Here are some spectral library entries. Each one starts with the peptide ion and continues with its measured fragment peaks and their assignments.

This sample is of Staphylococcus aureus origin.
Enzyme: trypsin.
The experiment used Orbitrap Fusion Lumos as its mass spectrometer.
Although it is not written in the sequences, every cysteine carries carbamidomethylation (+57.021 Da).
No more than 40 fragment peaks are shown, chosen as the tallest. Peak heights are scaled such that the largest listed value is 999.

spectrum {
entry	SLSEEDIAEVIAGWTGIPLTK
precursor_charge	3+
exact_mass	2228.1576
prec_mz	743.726
ProductMz|Abundance|assignment
130.065|51|
159.092|168|immonium W
173.129|264|a2+
178.268|27|
201.087|28|internal AE
201.123|112|b2+
211.144|43|internal IP
217.082|30|internal SE
230.151|29|y2-H2O+
248.161|150|y2+
300.156|26|internal DIA
312.192|79|internal PLT
361.245|29|y3+
413.238|32|internal IAEV
440.287|72|y4-H2O+
458.298|999|y4+
461.152|60|internal SEED
546.239|29|b5+
571.381|32|y5+
574.234|52|
628.403|229|y6+
643.257|85|b6-H2O+
645.274|31|
661.265|91|b6+
729.452|273|y7+
756.332|103|b7-H2O+
774.333|126|
827.379|63|b8-H2O+
845.390|98|b8+
873.385|71|
915.528|138|y8+
954.545|26|y9-H2O+
956.421|129|b9-H2O+
960.413|40|
972.551|419|y9+
974.432|195|b9+
1043.586|269|y10+
1055.493|82|b10-H2O+
1073.502|100|b10+
1156.665|51|y11+
}
Conf.: secure